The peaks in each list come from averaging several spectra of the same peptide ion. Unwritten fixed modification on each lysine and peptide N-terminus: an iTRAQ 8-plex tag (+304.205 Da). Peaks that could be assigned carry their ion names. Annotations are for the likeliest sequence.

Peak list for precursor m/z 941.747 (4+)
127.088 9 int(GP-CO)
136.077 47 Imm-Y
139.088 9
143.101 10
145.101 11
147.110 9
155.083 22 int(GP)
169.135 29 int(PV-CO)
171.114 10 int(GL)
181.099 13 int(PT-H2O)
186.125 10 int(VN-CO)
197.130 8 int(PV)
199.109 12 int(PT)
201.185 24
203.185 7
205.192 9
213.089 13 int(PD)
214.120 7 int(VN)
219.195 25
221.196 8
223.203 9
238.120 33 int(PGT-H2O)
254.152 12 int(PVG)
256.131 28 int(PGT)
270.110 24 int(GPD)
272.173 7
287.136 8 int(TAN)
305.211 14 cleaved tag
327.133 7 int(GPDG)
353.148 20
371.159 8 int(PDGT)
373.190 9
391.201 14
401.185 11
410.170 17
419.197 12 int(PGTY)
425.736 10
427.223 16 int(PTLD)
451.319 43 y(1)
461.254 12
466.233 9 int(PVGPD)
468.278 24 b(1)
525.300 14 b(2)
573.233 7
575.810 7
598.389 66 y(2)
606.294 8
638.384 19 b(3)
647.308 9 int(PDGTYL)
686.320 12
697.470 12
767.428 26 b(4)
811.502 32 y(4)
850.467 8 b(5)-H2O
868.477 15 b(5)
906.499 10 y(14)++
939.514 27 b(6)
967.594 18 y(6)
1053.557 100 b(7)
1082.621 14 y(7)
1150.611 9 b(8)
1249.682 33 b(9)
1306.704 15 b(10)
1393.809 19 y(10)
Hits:
* YGLETANPVGPDGTYLPGTYPTLDGVNVFK - 99%
Modifications: only the fixed ones
Elemental formula: C159[13C]14H263N39[15N]2O52
Share of listed intensity explained: 76%
Cleavages seen: 17 of 29
Protein's organism: Escherichia coli

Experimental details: Source species: Escherichia coli. Fragmented using HCD.